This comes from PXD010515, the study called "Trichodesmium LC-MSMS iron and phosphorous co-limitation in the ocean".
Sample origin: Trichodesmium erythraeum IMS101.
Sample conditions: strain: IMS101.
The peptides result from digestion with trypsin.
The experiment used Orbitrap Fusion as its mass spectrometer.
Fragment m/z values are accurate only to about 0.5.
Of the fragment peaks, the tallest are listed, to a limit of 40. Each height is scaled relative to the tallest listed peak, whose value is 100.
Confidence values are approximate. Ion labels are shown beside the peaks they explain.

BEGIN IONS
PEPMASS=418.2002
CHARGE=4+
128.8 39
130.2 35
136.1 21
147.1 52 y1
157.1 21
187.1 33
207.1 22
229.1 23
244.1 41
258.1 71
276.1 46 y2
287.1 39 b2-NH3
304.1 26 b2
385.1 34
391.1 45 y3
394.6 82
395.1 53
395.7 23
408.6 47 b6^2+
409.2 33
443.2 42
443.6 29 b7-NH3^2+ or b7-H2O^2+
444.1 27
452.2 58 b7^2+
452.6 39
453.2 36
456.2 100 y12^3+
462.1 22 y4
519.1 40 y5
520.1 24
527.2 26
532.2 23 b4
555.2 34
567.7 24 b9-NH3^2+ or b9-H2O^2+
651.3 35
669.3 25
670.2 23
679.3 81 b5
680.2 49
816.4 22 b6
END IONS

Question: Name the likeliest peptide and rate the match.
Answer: FRPMFHSFTGADEK
Match probability: 0.99

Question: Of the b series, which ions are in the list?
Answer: b2, b4, b5, b6 and b7.

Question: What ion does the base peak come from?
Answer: m/z 456.2 is assigned as y12^3+, that is, the last 12 residues (PMFHSFTGADEK), charge 3+.

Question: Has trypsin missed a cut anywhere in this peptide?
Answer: No missed sites.

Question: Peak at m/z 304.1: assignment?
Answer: m/z: 304.1 | Ion: b2 | Description: the first 2 residues (FR), charge 1+